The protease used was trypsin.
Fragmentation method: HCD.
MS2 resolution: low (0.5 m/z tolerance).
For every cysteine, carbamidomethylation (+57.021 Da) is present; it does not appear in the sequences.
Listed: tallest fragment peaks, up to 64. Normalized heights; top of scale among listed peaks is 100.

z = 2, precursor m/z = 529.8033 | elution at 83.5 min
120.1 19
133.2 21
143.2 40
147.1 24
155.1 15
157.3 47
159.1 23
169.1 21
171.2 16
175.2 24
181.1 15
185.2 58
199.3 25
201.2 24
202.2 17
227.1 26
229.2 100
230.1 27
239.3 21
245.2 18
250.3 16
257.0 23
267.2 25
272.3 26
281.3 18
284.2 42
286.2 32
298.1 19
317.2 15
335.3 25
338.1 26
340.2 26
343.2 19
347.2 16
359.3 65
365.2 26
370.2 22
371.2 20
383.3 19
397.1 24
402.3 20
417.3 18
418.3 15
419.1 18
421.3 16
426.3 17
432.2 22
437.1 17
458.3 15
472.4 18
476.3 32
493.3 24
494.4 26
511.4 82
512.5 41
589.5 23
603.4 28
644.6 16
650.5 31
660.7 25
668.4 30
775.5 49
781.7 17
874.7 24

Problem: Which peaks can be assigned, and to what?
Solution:
175.2 y1
272.3 y2
476.3 y4
589.5 y5
775.5 y7
494.4 y9²⁺
185.2 b2
284.2 b3
458.3 y4-H2O
157.3 a2
120.1 Imm-F

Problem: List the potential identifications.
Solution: ALVDALGFPR
Confidence in the match: 0.99
Not ruled out: none close

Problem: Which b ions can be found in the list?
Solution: b2 and b3.